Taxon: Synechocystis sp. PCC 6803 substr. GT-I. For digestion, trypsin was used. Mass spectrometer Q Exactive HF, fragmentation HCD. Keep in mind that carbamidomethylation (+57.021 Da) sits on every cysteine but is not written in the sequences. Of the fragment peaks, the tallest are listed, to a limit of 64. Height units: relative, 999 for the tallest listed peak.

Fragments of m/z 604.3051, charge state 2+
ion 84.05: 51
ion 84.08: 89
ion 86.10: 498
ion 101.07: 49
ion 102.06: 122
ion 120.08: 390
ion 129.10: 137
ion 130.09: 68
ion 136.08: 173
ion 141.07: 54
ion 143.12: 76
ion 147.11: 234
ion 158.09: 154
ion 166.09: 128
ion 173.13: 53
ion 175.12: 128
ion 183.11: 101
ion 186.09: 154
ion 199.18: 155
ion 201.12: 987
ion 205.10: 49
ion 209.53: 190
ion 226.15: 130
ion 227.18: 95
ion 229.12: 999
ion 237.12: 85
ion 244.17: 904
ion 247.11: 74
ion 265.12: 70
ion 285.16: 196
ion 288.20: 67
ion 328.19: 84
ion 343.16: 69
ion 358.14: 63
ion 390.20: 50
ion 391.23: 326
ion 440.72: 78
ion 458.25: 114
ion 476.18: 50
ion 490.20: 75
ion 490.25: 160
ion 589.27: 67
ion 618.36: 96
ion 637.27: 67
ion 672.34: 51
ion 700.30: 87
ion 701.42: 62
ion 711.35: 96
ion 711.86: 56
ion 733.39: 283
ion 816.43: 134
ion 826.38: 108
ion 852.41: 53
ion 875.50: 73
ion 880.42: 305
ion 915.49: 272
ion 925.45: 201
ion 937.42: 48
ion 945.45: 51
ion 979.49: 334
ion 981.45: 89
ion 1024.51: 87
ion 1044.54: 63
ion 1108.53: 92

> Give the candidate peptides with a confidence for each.
VEVM[Oxidation]DNIFPK
Match confidence: 0.99
Other contenders: none close

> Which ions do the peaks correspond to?
84.05 imm E-H2O, 84.08 imm K-NH3, 86.10 imm L/I, 102.06 imm E, 120.08 imm F, 129.10 y1-H2O, 130.09 y1-NH3, 147.11 y1, 201.12 a2, 226.15 y2-H2O, 229.12 b2, 244.17 y2, 247.11 VM[Oxidation] internal, 328.19 b3, 343.16 DNI internal, 391.23 y3, 440.72 y7²⁺, 458.25 y8-CH4SO²⁺, 476.18 VM[Oxidation]DN internal, 490.20 M[Oxidation]DNI internal, 490.25 y8²⁺, 618.36 y5, 733.39 y6, 816.43 y7-CH4SO, 880.42 y7, 915.49 y8-CH4SO, 979.49 y8, 1044.54 y9-CH4SO, 1108.53 y9